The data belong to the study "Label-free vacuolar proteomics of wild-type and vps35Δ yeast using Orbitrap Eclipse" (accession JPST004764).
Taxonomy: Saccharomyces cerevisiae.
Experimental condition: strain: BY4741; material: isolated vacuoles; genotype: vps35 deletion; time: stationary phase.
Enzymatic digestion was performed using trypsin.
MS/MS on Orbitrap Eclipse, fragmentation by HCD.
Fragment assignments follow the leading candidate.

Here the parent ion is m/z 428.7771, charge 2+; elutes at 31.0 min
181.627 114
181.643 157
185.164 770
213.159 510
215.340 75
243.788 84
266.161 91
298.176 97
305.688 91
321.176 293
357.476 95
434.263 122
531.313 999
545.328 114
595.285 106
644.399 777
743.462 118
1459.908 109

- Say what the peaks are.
  y3 +SSK = 321.176 | y4 +L = 434.263 | y5 +P = 531.313 | y5²⁺ = 266.161 | y6 +I = 644.399 | y7 +V = 743.462 | b2 +IV = 213.159 | a2 = 185.164 | int PLS = 298.176

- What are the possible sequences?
  IVIPLSSK
Conf.: near certain, 99%
Other candidates: -

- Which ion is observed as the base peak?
  The peak at m/z 531.313 is y5: the last 5 residues (PLSSK), charge 1+.

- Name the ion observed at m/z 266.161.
  m/z 266.161 = y5²⁺; the last 5 residues (PLSSK), charge 2+.

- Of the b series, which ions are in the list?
  b2.